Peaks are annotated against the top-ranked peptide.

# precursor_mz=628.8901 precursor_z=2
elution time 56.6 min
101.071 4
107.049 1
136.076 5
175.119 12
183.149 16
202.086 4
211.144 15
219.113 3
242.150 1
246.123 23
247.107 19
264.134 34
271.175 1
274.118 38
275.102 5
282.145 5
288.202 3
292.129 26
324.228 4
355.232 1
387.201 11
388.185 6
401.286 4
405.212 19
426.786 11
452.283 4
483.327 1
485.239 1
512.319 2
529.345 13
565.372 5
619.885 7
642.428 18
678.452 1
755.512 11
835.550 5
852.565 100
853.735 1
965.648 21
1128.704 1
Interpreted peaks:
175.119: y(1)
288.202: y(2)
401.286: y(3)
529.345: y(4)
642.428: y(5)
755.512: y(6)
852.565: y(7)
426.786: y(7)^2
965.648: y(8)
483.327: y(8)^2
1128.704: y(9)
292.129: b(2)
405.212: b(3)
271.175: y(2)-NH3
512.319: y(4)-NH3
274.118: b(2)-H2O
275.102: b(2)-NH3
387.201: b(3)-H2O
388.185: b(3)-NH3
485.239: b(4)-NH3
101.071: a(1)
264.134: a(2)
619.885: prec-H2O^2
183.149: internal-LP-CO
211.144: internal-LP
242.150: internal-IQ
324.228: internal-LPL
355.232: internal-LIQ
452.283: internal-PLIQ
565.372: internal-PLIQL
678.452: internal-PLIQLL
136.076: Y immonium
Call: QYLPLIQLLR (confidence 99%)
Mods: none | Chemical formula: C60H101N15O14 | Theoretical neutral mass: 1255.7652 Da | Error: +0.3 ppm | Matched intensity: 87% | Neutral mass: 1255.766 Da | Order not fixed by the main ion series: none

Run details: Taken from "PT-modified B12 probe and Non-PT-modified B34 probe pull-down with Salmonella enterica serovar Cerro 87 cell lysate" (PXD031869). The sample was taken from Salmonella enterica subsp. enterica serovar Cerro. Conditions of this sample: strain: Cerro 87; material: cell lysate pull-down; medium: LB; treatment: PT-modified DNA probe B12 pull-down. The digest was prepared with trypsin. Acquisition instrument: Q Exactive.